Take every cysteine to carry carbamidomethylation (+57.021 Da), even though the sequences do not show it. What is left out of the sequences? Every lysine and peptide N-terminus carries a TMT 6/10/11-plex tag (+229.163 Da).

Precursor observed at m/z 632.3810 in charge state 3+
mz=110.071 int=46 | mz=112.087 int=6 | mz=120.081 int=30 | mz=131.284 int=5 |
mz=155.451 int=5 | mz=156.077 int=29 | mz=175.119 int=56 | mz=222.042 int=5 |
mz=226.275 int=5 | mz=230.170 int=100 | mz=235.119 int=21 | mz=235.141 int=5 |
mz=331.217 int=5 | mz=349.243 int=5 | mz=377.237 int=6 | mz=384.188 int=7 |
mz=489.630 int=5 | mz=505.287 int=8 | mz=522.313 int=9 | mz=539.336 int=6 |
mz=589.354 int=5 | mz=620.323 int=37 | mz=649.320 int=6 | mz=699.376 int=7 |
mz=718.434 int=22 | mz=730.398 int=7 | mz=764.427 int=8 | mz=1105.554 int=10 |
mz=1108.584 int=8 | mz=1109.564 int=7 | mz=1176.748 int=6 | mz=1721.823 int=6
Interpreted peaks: cleaved tag 230.170, y1 175.119, immonium H 110.071, b3 620.323, immonium F 120.081, y6 718.434, int(PH) 235.119, y4 522.313, y4-NH3 505.287, y8 1176.748, immonium R-NH3 112.087, b1 377.237, a1 349.243, b6^2 589.354
Leading candidate: FQDVTKPVPHLR
ID confidence: firm
Runners-up: none
Modifications: only the fixed ones
Chemical formula: C82[13C]8H145N21[15N]2O21
Calculated mass: 1894.1194 Da
Backbone bonds with an ion: 6 of 11
Protein: Cyclin-dependent kinase 2 (CDK2, P24941)
Position in protein: 286-297
Order not shown by the fragments: Q2-D3, T5-K6, P7-V8, P9-L11

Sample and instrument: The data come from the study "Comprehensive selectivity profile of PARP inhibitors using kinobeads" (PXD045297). Biological source: Homo sapiens. Protease for the digest: trypsin.